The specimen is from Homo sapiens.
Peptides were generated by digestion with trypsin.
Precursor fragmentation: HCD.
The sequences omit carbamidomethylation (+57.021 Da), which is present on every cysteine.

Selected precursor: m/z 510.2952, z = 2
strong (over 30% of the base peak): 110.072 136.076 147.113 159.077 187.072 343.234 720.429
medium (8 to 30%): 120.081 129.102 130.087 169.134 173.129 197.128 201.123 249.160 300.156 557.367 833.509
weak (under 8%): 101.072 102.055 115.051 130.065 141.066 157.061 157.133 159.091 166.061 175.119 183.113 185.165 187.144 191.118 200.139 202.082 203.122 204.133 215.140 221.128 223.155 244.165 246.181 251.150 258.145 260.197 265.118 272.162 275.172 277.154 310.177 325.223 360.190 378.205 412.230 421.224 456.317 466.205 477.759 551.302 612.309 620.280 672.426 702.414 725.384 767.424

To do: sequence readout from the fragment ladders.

The precursor m/z of 510.2952 at charge 2+ translates to a neutral mass of 1018.576 Da.

y series (read from the C-terminus; start 19.018, water plus a proton):
y1 147.113: +128.095 = K
y2 246.181: +99.068 = V
y3 343.234: +97.053 = P
y4 456.317: +113.083 = L/I
y5 557.367: +101.050 = T
y6 720.429: +163.062 = Y
y7 833.509: +113.080 = L/I
Remaining mass between the last y ion and MH+: 186.07 = possibly W, or A + D, or E + G

b-ion ladder, read starting at the N-terminus, from a single proton (1.007):
b ion 187.072: +186.065 = possibly W, or A + D, or E + G
b ion 300.156: +113.084 = L/I

Result: [186.065 Da]LYTLPVK, incomplete where a mass is shown. Read L as L or I.

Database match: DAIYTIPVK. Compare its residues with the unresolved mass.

Gap 186.065 -> DA (186.064)
The whole peptide comes to 1018.570 Da, against 1018.576 measured.

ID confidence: firm, 99%
What each peak is: y(1)+ at 147.113 | y(2)+ at 246.181 | y(3)+ at 343.234 | y(4)+ at 456.317 | y(5)+ at 557.367 | y(6)+ at 720.429 | y(7)+ at 833.509 | b(2)+ at 187.072 | b(3)+ at 300.156 | y(1)-H2O+ at 129.102 | y(1)-NH3+ at 130.087 | y(3)-H2O+ at 325.223 | y(6)-H2O+ at 702.414 | a(2)+ at 159.077 | a(3)+ at 272.162 | internal PV-CO at 169.134 | internal TI-CO at 187.144 | internal PV at 197.128 | internal TI at 215.140 | internal IY-CO at 249.160 | internal YT at 265.118 | internal IY at 277.154 | internal IYT-H2O at 360.190 | internal IYT at 378.205 | Y immonium at 136.076